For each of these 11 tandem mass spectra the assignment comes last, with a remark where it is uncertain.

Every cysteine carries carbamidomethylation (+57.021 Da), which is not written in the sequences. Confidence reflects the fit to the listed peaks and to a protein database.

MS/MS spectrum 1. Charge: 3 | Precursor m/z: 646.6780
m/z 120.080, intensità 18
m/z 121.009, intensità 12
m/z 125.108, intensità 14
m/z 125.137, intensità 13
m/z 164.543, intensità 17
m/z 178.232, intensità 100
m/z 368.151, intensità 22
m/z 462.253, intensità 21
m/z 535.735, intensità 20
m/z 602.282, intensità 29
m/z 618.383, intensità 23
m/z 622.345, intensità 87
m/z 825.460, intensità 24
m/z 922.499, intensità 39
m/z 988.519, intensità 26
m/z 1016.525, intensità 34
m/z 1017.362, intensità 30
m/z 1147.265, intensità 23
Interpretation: RLHSQPPAEPPPNGAEIK - 60%
Fragment ions:
m/z 120.080, intensità 18 <unassigned>
m/z 121.009, intensità 12 <unassigned>
m/z 125.108, intensità 14 <unassigned>
m/z 125.137, intensità 13 <unassigned>
m/z 164.543, intensità 17 <unassigned>
m/z 178.232, intensità 100 <unassigned>
m/z 368.151, intensità 22 <unassigned>
m/z 462.253, intensità 21 <unassigned>
m/z 535.735, intensità 20 <unassigned>
m/z 602.282, intensità 29 <unassigned>
m/z 618.383, intensità 23 <unassigned>
m/z 622.345, intensità 87 <b5>
m/z 825.460, intensità 24 <y8>
m/z 922.499, intensità 39 <y9>
m/z 988.519, intensità 26 <unassigned>
m/z 1016.525, intensità 34 <b9>
m/z 1017.362, intensità 30 <unassigned>
m/z 1147.265, intensità 23 <unassigned>

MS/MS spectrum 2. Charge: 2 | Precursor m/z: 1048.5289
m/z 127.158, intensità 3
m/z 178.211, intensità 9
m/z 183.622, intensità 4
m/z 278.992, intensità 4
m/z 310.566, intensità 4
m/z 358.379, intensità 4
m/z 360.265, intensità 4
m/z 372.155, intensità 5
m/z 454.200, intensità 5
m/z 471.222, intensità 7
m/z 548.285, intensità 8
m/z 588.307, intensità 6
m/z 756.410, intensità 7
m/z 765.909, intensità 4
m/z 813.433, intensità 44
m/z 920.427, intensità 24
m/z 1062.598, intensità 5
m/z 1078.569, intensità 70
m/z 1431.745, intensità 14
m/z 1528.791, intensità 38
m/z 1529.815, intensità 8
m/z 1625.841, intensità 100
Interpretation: GAENVPPPQQPPQPAPTNTR - 90%
Bond coverage: 7 of 19
Source protein: Kinesin-like protein (LOC113502178, A0A7E5WFC8)
Protein positions: 130-149
Taxon: Trichoplusia ni
Fragment ions:
m/z 127.158, intensità 3 <unassigned>
m/z 178.211, intensità 9 <unassigned>
m/z 183.622, intensità 4 <unassigned>
m/z 278.992, intensità 4 <unassigned>
m/z 310.566, intensità 4 <unassigned>
m/z 358.379, intensità 4 <unassigned>
m/z 360.265, intensità 4 <unassigned>
m/z 372.155, intensità 5 <b4>
m/z 454.200, intensità 5 <b5-17>
m/z 471.222, intensità 7 <b5>
m/z 548.285, intensità 8 <int(PPPQQ)>
m/z 588.307, intensità 6 <y5>
m/z 756.410, intensità 7 <y7>
m/z 765.909, intensità 4 <unassigned>
m/z 813.433, intensità 44 <y15(2+)>
m/z 920.427, intensità 24 <unassigned>
m/z 1062.598, intensità 5 <unassigned>
m/z 1078.569, intensità 70 <y10>
m/z 1431.745, intensità 14 <y13>
m/z 1528.791, intensità 38 <y14>
m/z 1529.815, intensità 8 <unassigned>
m/z 1625.841, intensità 100 <y15>

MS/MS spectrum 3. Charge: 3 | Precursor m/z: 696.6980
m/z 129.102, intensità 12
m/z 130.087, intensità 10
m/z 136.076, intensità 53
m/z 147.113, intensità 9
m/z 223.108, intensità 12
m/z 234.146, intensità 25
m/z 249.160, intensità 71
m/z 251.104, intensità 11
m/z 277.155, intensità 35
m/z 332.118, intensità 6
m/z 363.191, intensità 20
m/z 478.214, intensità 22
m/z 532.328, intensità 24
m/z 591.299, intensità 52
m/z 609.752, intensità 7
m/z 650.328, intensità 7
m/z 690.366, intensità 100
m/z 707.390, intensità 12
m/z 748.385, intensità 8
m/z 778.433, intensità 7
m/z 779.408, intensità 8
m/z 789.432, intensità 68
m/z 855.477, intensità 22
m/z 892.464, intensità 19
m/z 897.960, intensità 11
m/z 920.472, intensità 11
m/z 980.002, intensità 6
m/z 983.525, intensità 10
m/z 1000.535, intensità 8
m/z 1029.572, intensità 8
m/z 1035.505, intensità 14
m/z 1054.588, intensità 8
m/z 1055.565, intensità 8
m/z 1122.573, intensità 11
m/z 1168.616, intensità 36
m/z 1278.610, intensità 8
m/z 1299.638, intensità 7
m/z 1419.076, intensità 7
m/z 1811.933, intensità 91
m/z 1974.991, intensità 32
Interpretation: LYVRPPEQANMVVLDESK - 99%
Bond coverage: 14 of 17
Source protein: RUS1 family protein C16orf58 homolog (LOC113496073, A0A7E5VRI1)
Protein positions: 23-40
Taxon: Trichoplusia ni
Fragment ions:
m/z 129.102, intensità 12 <y1-18>
m/z 130.087, intensità 10 <y1-17>
m/z 136.076, intensità 53 <Imm-Y>
m/z 147.113, intensità 9 <y1>
m/z 223.108, intensità 12 <unassigned>
m/z 234.146, intensità 25 <y2>
m/z 249.160, intensità 71 <a2>
m/z 251.104, intensità 11 <unassigned>
m/z 277.155, intensità 35 <b2>
m/z 332.118, intensità 6 <unassigned>
m/z 363.191, intensità 20 <y3>
m/z 478.214, intensità 22 <y4>
m/z 532.328, intensità 24 <b4>
m/z 591.299, intensità 52 <y5>
m/z 609.752, intensità 7 <unassigned>
m/z 650.328, intensità 7 <b11(2+)>
m/z 690.366, intensità 100 <y6>
m/z 707.390, intensità 12 <unassigned>
m/z 748.385, intensità 8 <unassigned>
m/z 778.433, intensità 7 <unassigned>
m/z 779.408, intensità 8 <unassigned>
m/z 789.432, intensità 68 <y7>
m/z 855.477, intensità 22 <b7>
m/z 892.464, intensità 19 <unassigned>
m/z 897.960, intensità 11 <y16-17(2+)>
m/z 920.472, intensità 11 <y8>
m/z 980.002, intensità 6 <unassigned>
m/z 983.525, intensità 10 <b8>
m/z 1000.535, intensità 8 <unassigned>
m/z 1029.572, intensità 8 <unassigned>
m/z 1035.505, intensità 14 <unassigned>
m/z 1054.588, intensità 8 <b9>
m/z 1055.565, intensità 8 <unassigned>
m/z 1122.573, intensità 11 <unassigned>
m/z 1168.616, intensità 36 <b10>
m/z 1278.610, intensità 8 <unassigned>
m/z 1299.638, intensità 7 <b11>
m/z 1419.076, intensità 7 <unassigned>
m/z 1811.933, intensità 91 <y16>
m/z 1974.991, intensità 32 <y17>

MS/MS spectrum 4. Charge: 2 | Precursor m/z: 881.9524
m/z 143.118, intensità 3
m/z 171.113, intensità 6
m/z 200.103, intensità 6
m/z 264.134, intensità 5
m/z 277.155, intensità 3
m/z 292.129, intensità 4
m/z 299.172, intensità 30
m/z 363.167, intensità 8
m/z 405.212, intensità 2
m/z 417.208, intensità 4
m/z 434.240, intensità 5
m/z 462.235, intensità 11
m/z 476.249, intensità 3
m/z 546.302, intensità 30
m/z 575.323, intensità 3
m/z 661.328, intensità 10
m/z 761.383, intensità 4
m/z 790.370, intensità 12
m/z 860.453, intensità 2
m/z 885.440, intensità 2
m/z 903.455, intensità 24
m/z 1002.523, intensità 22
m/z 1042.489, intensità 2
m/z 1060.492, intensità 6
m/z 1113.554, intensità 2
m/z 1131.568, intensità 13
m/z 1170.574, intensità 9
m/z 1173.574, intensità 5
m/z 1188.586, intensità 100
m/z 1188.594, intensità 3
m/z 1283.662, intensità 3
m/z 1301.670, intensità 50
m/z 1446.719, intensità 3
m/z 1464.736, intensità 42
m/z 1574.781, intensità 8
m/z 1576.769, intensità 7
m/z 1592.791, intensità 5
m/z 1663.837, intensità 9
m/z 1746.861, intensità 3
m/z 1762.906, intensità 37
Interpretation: VAQYLGEVLEDQRDK - 99%
Bond coverage: 11 of 14
Fragment ions:
m/z 143.118, intensità 3 <a2>
m/z 171.113, intensità 6 <b2>
m/z 200.103, intensità 6 <int(AQ)>
m/z 264.134, intensità 5 <int(QY-28)>
m/z 277.155, intensità 3 <int(YL)>
m/z 292.129, intensità 4 <int(QY)>
m/z 299.172, intensità 30 <b3>
m/z 363.167, intensità 8 <int(AQY)>
m/z 405.212, intensità 2 <int(QYL)>
m/z 417.208, intensità 4 <unassigned>
m/z 434.240, intensità 5 <a4>
m/z 462.235, intensità 11 <b4>
m/z 476.249, intensità 3 <int(AQYL)>
m/z 546.302, intensità 30 <y4>
m/z 575.323, intensità 3 <b5>
m/z 661.328, intensità 10 <y5>
m/z 761.383, intensità 4 <b7>
m/z 790.370, intensità 12 <y6>
m/z 860.453, intensità 2 <b8>
m/z 885.440, intensità 2 <y7-18>
m/z 903.455, intensità 24 <y7>
m/z 1002.523, intensità 22 <y8>
m/z 1042.489, intensità 2 <unassigned>
m/z 1060.492, intensità 6 <unassigned>
m/z 1113.554, intensità 2 <y9-18>
m/z 1131.568, intensità 13 <y9>
m/z 1170.574, intensità 9 <y10-18>
m/z 1173.574, intensità 5 <unassigned>
m/z 1188.586, intensità 100 <y10>
m/z 1188.594, intensità 3 <unassigned>
m/z 1283.662, intensità 3 <y11-18>
m/z 1301.670, intensità 50 <y11>
m/z 1446.719, intensità 3 <y12-18>
m/z 1464.736, intensità 42 <y12>
m/z 1574.781, intensità 8 <y13-18>
m/z 1576.769, intensità 7 <unassigned>
m/z 1592.791, intensità 5 <y13>
m/z 1663.837, intensità 9 <y14>
m/z 1746.861, intensità 3 <unassigned>
m/z 1762.906, intensità 37 <precursor>

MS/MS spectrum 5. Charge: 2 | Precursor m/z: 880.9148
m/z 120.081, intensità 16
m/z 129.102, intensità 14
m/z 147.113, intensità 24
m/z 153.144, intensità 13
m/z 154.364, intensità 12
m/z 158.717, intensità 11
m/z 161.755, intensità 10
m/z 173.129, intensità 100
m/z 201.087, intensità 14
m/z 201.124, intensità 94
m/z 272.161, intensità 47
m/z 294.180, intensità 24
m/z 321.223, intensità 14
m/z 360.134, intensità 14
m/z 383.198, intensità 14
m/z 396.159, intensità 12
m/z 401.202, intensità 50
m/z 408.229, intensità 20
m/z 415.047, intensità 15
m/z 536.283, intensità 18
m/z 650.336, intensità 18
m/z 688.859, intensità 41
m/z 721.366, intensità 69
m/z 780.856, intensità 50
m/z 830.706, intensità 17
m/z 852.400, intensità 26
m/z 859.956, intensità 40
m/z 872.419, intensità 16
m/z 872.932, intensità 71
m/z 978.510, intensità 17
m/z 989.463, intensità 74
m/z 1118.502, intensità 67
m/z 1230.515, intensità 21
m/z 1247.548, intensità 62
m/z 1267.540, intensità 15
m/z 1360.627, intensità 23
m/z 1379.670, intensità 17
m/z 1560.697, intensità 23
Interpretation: TVAEIEEHMANGANFK - 99%
Bond coverage: 12 of 15
Fragment ions:
m/z 120.081, intensità 16 <Imm-F>
m/z 129.102, intensità 14 <y1-18>
m/z 147.113, intensità 24 <y1>
m/z 153.144, intensità 13 <unassigned>
m/z 154.364, intensità 12 <unassigned>
m/z 158.717, intensità 11 <unassigned>
m/z 161.755, intensità 10 <unassigned>
m/z 173.129, intensità 100 <a2>
m/z 201.087, intensità 14 <int(AE)>
m/z 201.124, intensità 94 <b2>
m/z 272.161, intensità 47 <b3>
m/z 294.180, intensità 24 <y2>
m/z 321.223, intensità 14 <unassigned>
m/z 360.134, intensità 14 <unassigned>
m/z 383.198, intensità 14 <b4-18>
m/z 396.159, intensità 12 <unassigned>
m/z 401.202, intensità 50 <b4>
m/z 408.229, intensità 20 <y3>
m/z 415.047, intensità 15 <unassigned>
m/z 536.283, intensità 18 <y5>
m/z 650.336, intensità 18 <unassigned>
m/z 688.859, intensità 41 <unassigned>
m/z 721.366, intensità 69 <y7>
m/z 780.856, intensità 50 <y14(2+)>
m/z 830.706, intensità 17 <unassigned>
m/z 852.400, intensità 26 <y8>
m/z 859.956, intensità 40 <unassigned>
m/z 872.419, intensità 16 <unassigned>
m/z 872.932, intensità 71 <unassigned>
m/z 978.510, intensità 17 <unassigned>
m/z 989.463, intensità 74 <y9>
m/z 1118.502, intensità 67 <y10>
m/z 1230.515, intensità 21 <y11-17>
m/z 1247.548, intensità 62 <y11>
m/z 1267.540, intensità 15 <unassigned>
m/z 1360.627, intensità 23 <y12>
m/z 1379.670, intensità 17 <unassigned>
m/z 1560.697, intensità 23 <y14>

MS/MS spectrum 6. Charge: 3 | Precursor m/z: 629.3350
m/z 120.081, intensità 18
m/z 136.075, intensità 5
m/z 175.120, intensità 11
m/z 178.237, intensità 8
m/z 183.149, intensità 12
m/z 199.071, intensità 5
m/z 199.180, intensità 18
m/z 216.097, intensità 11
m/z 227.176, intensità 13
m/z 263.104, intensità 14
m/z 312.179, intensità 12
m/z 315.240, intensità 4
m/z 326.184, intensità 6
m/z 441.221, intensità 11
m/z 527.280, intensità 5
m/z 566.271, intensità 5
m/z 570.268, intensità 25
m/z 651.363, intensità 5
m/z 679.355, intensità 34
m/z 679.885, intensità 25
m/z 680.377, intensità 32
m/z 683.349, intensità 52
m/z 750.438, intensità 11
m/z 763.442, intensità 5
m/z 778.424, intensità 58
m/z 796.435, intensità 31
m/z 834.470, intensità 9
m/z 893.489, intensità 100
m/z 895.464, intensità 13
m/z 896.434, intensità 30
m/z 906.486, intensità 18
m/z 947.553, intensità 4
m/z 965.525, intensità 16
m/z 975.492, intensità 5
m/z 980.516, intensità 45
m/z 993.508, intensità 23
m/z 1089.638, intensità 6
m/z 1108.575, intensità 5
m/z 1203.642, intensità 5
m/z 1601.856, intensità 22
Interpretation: FRDFLVQSPLLEEHR - 99%
Bond coverage: 11 of 14
Source protein: Arginyl-tRNA--protein transferase 1 (LOC113492486, A0A7E5VBU5)
Protein positions: 295-309
Taxon: Trichoplusia ni
Fragment ions:
m/z 120.081, intensità 18 <Imm-F>
m/z 136.075, intensità 5 <unassigned>
m/z 175.120, intensità 11 <y1>
m/z 178.237, intensità 8 <unassigned>
m/z 183.149, intensità 12 <unassigned>
m/z 199.071, intensità 5 <unassigned>
m/z 199.180, intensità 18 <int(LL-28)>
m/z 216.097, intensità 11 <int(QS)>
m/z 227.176, intensità 13 <int(LL)>
m/z 263.104, intensità 14 <int(DF)>
m/z 312.179, intensità 12 <y2>
m/z 315.240, intensità 4 <unassigned>
m/z 326.184, intensità 6 <unassigned>
m/z 441.221, intensità 11 <y3>
m/z 527.280, intensità 5 <unassigned>
m/z 566.271, intensità 5 <b4>
m/z 570.268, intensità 25 <y4>
m/z 651.363, intensità 5 <a5>
m/z 679.355, intensità 34 <b5>
m/z 679.885, intensità 25 <unassigned>
m/z 680.377, intensità 32 <unassigned>
m/z 683.349, intensità 52 <y5>
m/z 750.438, intensità 11 <unassigned>
m/z 763.442, intensità 5 <unassigned>
m/z 778.424, intensità 58 <b6>
m/z 796.435, intensità 31 <y6>
m/z 834.470, intensità 9 <unassigned>
m/z 893.489, intensità 100 <y7>
m/z 895.464, intensità 13 <unassigned>
m/z 896.434, intensità 30 <unassigned>
m/z 906.486, intensità 18 <b7>
m/z 947.553, intensità 4 <unassigned>
m/z 965.525, intensità 16 <a8>
m/z 975.492, intensità 5 <b8-18>
m/z 980.516, intensità 45 <y8>
m/z 993.508, intensità 23 <b8>
m/z 1089.638, intensità 6 <unassigned>
m/z 1108.575, intensità 5 <y9>
m/z 1203.642, intensità 5 <b10>
m/z 1601.856, intensità 22 <unassigned>

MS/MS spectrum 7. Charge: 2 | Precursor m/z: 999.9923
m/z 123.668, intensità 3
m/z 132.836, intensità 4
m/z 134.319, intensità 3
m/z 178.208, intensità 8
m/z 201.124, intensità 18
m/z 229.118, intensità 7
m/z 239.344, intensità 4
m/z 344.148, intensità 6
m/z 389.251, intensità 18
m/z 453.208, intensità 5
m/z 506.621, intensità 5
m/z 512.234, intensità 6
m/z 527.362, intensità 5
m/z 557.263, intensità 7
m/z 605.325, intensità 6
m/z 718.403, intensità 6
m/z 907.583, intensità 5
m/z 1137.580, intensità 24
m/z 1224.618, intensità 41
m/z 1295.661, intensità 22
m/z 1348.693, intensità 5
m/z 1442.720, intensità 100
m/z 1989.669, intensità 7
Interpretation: DLDNVFASYQQLTDTLR - 99%
Bond coverage: 9 of 16
Source protein: Uncharacterized protein LOC113502290 isoform X1 (LOC113502290, A0A7E5WHH4)
Protein positions: 1314-1330
Taxon: Trichoplusia ni
Fragment ions:
m/z 123.668, intensità 3 <unassigned>
m/z 132.836, intensità 4 <unassigned>
m/z 134.319, intensità 3 <unassigned>
m/z 178.208, intensità 8 <unassigned>
m/z 201.124, intensità 18 <a2>
m/z 229.118, intensità 7 <b2>
m/z 239.344, intensità 4 <unassigned>
m/z 344.148, intensità 6 <b3>
m/z 389.251, intensità 18 <y3>
m/z 453.208, intensità 5 <unassigned>
m/z 506.621, intensità 5 <unassigned>
m/z 512.234, intensità 6 <unassigned>
m/z 527.362, intensità 5 <unassigned>
m/z 557.263, intensità 7 <b5>
m/z 605.325, intensità 6 <y5>
m/z 718.403, intensità 6 <y6>
m/z 907.583, intensità 5 <unassigned>
m/z 1137.580, intensità 24 <y9>
m/z 1224.618, intensità 41 <y10>
m/z 1295.661, intensità 22 <y11>
m/z 1348.693, intensità 5 <unassigned>
m/z 1442.720, intensità 100 <y12>
m/z 1989.669, intensità 7 <unassigned>

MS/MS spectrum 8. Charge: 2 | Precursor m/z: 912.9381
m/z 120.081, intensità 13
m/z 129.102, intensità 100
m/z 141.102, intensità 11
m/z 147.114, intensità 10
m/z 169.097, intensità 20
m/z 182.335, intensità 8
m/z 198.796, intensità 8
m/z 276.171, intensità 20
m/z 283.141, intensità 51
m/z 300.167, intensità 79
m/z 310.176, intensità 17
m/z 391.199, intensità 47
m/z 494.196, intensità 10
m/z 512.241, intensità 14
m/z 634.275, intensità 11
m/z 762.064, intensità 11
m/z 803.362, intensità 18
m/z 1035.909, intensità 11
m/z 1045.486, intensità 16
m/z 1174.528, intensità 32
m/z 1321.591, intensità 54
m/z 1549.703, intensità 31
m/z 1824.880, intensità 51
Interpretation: FKDIFEEIYQSDYK - 99%
Bond coverage: 9 of 13
Fragment ions:
m/z 120.081, intensità 13 <Imm-F>
m/z 129.102, intensità 100 <y1-18>
m/z 141.102, intensità 11 <unassigned>
m/z 147.114, intensità 10 <y1>
m/z 169.097, intensità 20 <unassigned>
m/z 182.335, intensità 8 <unassigned>
m/z 198.796, intensità 8 <unassigned>
m/z 276.171, intensità 20 <b2>
m/z 283.141, intensità 51 <unassigned>
m/z 300.167, intensità 79 <unassigned>
m/z 310.176, intensità 17 <y2>
m/z 391.199, intensità 47 <b3>
m/z 494.196, intensità 10 <unassigned>
m/z 512.241, intensità 14 <y4>
m/z 634.275, intensità 11 <unassigned>
m/z 762.064, intensità 11 <unassigned>
m/z 803.362, intensità 18 <y6>
m/z 1035.909, intensità 11 <unassigned>
m/z 1045.486, intensità 16 <y8>
m/z 1174.528, intensità 32 <y9>
m/z 1321.591, intensità 54 <y10>
m/z 1549.703, intensità 31 <y12>
m/z 1824.880, intensità 51 <precursor>

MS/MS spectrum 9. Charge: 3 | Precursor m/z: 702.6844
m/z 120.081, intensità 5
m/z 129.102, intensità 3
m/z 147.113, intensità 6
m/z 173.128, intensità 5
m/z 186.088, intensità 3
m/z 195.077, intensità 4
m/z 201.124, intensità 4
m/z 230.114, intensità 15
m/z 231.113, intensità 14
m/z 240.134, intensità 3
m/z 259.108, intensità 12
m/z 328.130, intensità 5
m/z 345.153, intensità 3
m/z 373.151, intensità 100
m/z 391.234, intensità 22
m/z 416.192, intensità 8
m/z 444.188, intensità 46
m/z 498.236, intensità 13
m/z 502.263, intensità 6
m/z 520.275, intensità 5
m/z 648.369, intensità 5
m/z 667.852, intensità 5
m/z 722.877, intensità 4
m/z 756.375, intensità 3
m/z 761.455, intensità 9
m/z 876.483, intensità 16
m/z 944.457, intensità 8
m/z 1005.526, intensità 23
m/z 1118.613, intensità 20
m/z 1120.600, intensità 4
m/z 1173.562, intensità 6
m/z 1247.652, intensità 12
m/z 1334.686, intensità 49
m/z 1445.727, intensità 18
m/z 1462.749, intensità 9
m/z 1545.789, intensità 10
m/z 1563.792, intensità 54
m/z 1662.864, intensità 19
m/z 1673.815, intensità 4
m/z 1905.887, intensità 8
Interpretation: (-17.03)-QFNAVTQSELEDLKEPFK - 99%
Bond coverage: 15 of 17
Fragment ions:
m/z 120.081, intensità 5 <Imm-F>
m/z 129.102, intensità 3 <y1-18>
m/z 147.113, intensità 6 <y1>
m/z 173.128, intensità 5 <int(VT-28)>
m/z 186.088, intensità 3 <int(NA)>
m/z 195.077, intensità 4 <unassigned>
m/z 201.124, intensità 4 <int(VT)>
m/z 230.114, intensità 15 <int(TQ)>
m/z 231.113, intensità 14 <a2>
m/z 240.134, intensità 3 <unassigned>
m/z 259.108, intensità 12 <b2>
m/z 328.130, intensità 5 <unassigned>
m/z 345.153, intensità 3 <a3>
m/z 373.151, intensità 100 <b3>
m/z 391.234, intensità 22 <y3>
m/z 416.192, intensità 8 <a4>
m/z 444.188, intensità 46 <b4>
m/z 498.236, intensità 13 <unassigned>
m/z 502.263, intensità 6 <y4-18>
m/z 520.275, intensità 5 <y4>
m/z 648.369, intensità 5 <y5>
m/z 667.852, intensità 5 <y11(2+)>
m/z 722.877, intensità 4 <y12-18(2+)>
m/z 756.375, intensità 3 <unassigned>
m/z 761.455, intensità 9 <y6>
m/z 876.483, intensità 16 <y7>
m/z 944.457, intensità 8 <unassigned>
m/z 1005.526, intensità 23 <y8>
m/z 1118.613, intensità 20 <y9>
m/z 1120.600, intensità 4 <unassigned>
m/z 1173.562, intensità 6 <unassigned>
m/z 1247.652, intensità 12 <y10>
m/z 1334.686, intensità 49 <y11>
m/z 1445.727, intensità 18 <y12-17>
m/z 1462.749, intensità 9 <y12>
m/z 1545.789, intensità 10 <y13-18>
m/z 1563.792, intensità 54 <y13>
m/z 1662.864, intensità 19 <y14>
m/z 1673.815, intensità 4 <unassigned>
m/z 1905.887, intensità 8 <unassigned>

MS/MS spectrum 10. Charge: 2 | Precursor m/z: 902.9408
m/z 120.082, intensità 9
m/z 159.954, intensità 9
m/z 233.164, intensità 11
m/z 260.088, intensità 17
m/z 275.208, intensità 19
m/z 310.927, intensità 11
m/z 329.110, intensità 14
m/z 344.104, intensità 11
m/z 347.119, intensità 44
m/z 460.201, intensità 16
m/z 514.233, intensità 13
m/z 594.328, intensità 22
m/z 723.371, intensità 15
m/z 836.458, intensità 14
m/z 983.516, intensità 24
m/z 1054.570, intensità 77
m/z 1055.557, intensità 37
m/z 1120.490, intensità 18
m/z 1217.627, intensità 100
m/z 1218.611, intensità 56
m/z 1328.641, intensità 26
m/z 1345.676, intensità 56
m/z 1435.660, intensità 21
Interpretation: SGDSLQYAFIEFGDKK - 99%
Bond coverage: 10 of 15
Source protein: peptidylprolyl isomerase (LOC113505569, A0A7E5WVG0)
Protein positions: 277-292
Taxon: Trichoplusia ni
Fragment ions:
m/z 120.082, intensità 9 <Imm-F>
m/z 159.954, intensità 9 <unassigned>
m/z 233.164, intensità 11 <unassigned>
m/z 260.088, intensità 17 <b3>
m/z 275.208, intensità 19 <y2>
m/z 310.927, intensità 11 <unassigned>
m/z 329.110, intensità 14 <b4-18>
m/z 344.104, intensità 11 <unassigned>
m/z 347.119, intensità 44 <b4>
m/z 460.201, intensità 16 <b5>
m/z 514.233, intensità 13 <unassigned>
m/z 594.328, intensità 22 <y5>
m/z 723.371, intensità 15 <y6>
m/z 836.458, intensità 14 <y7>
m/z 983.516, intensità 24 <y8>
m/z 1054.570, intensità 77 <y9>
m/z 1055.557, intensità 37 <unassigned>
m/z 1120.490, intensità 18 <unassigned>
m/z 1217.627, intensità 100 <y10>
m/z 1218.611, intensità 56 <unassigned>
m/z 1328.641, intensità 26 <y11-17>
m/z 1345.676, intensità 56 <y11>
m/z 1435.660, intensità 21 <unassigned>

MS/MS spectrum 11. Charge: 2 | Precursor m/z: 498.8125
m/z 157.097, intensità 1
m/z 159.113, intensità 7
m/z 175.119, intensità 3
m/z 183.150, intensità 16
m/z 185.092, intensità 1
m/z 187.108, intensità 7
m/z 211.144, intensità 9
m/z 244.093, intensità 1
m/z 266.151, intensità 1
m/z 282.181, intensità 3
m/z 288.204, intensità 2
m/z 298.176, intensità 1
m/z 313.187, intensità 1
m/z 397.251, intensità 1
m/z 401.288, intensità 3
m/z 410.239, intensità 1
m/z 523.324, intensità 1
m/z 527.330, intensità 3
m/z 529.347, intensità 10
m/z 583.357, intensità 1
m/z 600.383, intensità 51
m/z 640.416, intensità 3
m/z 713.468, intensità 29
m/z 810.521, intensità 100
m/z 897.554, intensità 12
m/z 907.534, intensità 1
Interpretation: VSPLAQLLR - 99%
Bond coverage: 8 of 8
Fragment ions:
m/z 157.097, intensità 1 <int(SP-28)>
m/z 159.113, intensità 7 <a2>
m/z 175.119, intensità 3 <y1>
m/z 183.150, intensità 16 <int(PL-28)>
m/z 185.092, intensità 1 <int(SP)>
m/z 187.108, intensità 7 <b2>
m/z 211.144, intensità 9 <int(PL)>
m/z 244.093, intensità 1 <unassigned>
m/z 266.151, intensità 1 <b3-18>
m/z 282.181, intensità 3 <int(PLA)>
m/z 288.204, intensità 2 <y2>
m/z 298.176, intensità 1 <int(SPL)>
m/z 313.187, intensità 1 <int(LAQ)>
m/z 397.251, intensità 1 <unassigned>
m/z 401.288, intensità 3 <y3>
m/z 410.239, intensità 1 <int(PLAQ)>
m/z 523.324, intensità 1 <int(PLAQL)>
m/z 527.330, intensità 3 <unassigned>
m/z 529.347, intensità 10 <y4>
m/z 583.357, intensità 1 <y5-17>
m/z 600.383, intensità 51 <y5>
m/z 640.416, intensità 3 <unassigned>
m/z 713.468, intensità 29 <y6>
m/z 810.521, intensità 100 <y7>
m/z 897.554, intensità 12 <y8>
m/z 907.534, intensità 1 <unassigned>

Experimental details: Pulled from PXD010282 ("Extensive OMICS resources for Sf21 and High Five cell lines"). Species in the dataset: Spodoptera frugiperda and Trichoplusia ni. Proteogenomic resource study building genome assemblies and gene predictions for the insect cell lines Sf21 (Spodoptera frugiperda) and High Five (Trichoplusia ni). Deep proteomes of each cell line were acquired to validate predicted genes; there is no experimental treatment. The digesting enzyme was trypsin. Processing: isotope clusters collapsed and converted to charge 1; other peaks left as measured.